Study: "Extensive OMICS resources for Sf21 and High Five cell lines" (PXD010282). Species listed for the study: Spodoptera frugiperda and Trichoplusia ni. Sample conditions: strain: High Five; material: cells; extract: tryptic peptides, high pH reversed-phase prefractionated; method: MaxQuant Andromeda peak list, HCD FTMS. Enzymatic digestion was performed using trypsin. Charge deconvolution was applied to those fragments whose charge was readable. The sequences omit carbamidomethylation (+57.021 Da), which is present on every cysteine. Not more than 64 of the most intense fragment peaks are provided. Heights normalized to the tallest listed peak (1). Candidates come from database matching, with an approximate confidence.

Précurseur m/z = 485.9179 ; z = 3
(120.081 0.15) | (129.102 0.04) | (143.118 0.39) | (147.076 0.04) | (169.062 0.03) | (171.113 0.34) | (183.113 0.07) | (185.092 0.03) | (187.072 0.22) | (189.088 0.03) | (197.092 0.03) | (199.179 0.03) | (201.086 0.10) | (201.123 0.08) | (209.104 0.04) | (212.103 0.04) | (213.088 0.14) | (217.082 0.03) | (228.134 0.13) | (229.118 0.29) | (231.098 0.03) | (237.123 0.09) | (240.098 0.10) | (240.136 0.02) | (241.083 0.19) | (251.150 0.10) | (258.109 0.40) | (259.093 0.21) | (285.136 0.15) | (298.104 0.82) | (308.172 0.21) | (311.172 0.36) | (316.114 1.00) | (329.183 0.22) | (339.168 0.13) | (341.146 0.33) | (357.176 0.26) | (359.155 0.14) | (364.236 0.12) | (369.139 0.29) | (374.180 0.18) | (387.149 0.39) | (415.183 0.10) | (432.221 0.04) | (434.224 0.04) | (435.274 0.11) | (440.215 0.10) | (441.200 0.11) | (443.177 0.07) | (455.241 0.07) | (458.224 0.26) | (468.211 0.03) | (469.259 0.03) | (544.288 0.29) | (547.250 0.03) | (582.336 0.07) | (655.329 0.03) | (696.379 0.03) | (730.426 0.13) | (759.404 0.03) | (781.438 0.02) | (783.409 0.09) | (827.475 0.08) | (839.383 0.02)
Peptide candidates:
1. LLHAFNSEGIHFA - 90%
Mods: none
Theoretical neutral mass: 1454.7306 Da
Error: +0.8 ppm
Explained intensity: 12%
Backbone bonds with an ion: 8 of 12
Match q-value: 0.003
Species: Trichoplusia ni
Peak labels:
120.081  imm. F
199.179  a2
237.123  y2
364.236  b3
374.180  y3
435.274  b4
544.288  y5
582.336  b5
655.329  y6-H2O
696.379  b6
783.409  b7